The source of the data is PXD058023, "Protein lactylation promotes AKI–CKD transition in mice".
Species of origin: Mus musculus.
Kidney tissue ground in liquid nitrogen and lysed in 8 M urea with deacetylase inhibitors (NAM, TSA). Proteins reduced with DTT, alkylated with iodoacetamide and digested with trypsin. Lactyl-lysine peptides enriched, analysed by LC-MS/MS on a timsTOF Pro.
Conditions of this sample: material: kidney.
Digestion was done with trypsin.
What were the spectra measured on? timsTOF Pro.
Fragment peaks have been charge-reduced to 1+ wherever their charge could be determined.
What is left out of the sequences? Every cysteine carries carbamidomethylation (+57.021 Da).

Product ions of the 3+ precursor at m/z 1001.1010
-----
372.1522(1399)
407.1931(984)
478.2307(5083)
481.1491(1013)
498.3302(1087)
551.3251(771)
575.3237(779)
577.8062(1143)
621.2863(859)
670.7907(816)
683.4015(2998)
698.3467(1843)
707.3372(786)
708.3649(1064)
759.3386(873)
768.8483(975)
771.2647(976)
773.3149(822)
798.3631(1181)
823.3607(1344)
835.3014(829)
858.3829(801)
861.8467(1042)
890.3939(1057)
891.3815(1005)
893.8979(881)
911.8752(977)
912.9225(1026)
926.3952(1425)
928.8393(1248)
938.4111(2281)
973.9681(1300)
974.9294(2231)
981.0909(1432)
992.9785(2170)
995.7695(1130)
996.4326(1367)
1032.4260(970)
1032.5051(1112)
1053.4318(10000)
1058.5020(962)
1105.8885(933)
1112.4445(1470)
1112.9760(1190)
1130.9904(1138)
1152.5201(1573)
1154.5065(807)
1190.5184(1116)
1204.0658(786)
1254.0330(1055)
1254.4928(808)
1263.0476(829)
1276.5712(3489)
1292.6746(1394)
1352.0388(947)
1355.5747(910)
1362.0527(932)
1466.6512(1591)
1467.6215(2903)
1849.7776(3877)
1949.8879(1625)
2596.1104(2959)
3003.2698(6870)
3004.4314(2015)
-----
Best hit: AVIK[+86.0368]NADM[+15.9949]SEDMQQDAVDCATQAMEK (less likely, 35%)
Observed mass: 3000.281 Da
Labelled peaks:
-----
372.1522(1399) (internal QQD)
407.1931(984) (y3)
478.2307(5083) (y4)
481.1491(1013) (?)
498.3302(1087) (b4)
551.3251(771) (?)
575.3237(779) (?)
577.8062(1143) (?)
621.2863(859) (?)
670.7907(816) (?)
683.4015(2998) (b6)
698.3467(1843) (?)
707.3372(786) (y6)
708.3649(1064) (?)
759.3386(873) (b13-H2O(2+))
768.8483(975) (?)
771.2647(976) (?)
773.3149(822) (?)
798.3631(1181) (?)
823.3607(1344) (b14-H2O(2+))
835.3014(829) (?)
858.3829(801) (?)
861.8467(1042) (?)
890.3939(1057) (?)
891.3815(1005) (?)
893.8979(881) (?)
911.8752(977) (y16-H2O(2+))
912.9225(1026) (?)
926.3952(1425) (?)
928.8393(1248) (?)
938.4111(2281) (y8)
973.9681(1300) (?)
974.9294(2231) (b17(2+))
981.0909(1432) (?)
992.9785(2170) (?)
995.7695(1130) (?)
996.4326(1367) (?)
1032.4260(970) (?)
1032.5051(1112) (b9)
1053.4318(10000) (y9)
1058.5020(962) (?)
1105.8885(933) (?)
1112.4445(1470) (b19(2+))
1112.9760(1190) (?)
1130.9904(1138) (?)
1152.5201(1573) (y10)
1154.5065(807) (?)
1190.5184(1116) (?)
1204.0658(786) (?)
1254.0330(1055) (b22-NH3(2+))
1254.4928(808) (?)
1263.0476(829) (?)
1276.5712(3489) (b11)
1292.6746(1394) (?)
1352.0388(947) (?)
1355.5747(910) (?)
1362.0527(932) (?)
1466.6512(1591) (y13)
1467.6215(2903) (?)
1849.7776(3877) (b16)
1949.8879(1625) (?)
2596.1104(2959) (?)
3003.2698(6870) (?)
3004.4314(2015) (?)
-----